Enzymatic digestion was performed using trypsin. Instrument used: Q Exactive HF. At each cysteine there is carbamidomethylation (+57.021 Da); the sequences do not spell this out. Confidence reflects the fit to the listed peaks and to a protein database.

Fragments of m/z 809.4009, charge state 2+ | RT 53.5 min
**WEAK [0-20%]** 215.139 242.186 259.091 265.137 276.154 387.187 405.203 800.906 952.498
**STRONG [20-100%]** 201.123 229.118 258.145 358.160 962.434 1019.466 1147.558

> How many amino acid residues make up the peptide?
Length: 14 residues.

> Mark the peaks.
201.123 = a2; 229.118 = b2; 242.186 = LK internal; 258.145 = y2-H2O; 259.091 = EE internal; 276.154 = y2; 358.160 = b3; 387.187 = y3-H2O; 405.203 = y3; 952.498 = b9-H2O; 962.434 = y8; 1019.466 = y9; 1147.558 = y10

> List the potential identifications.
VEELKGSLNNEEEK, near certain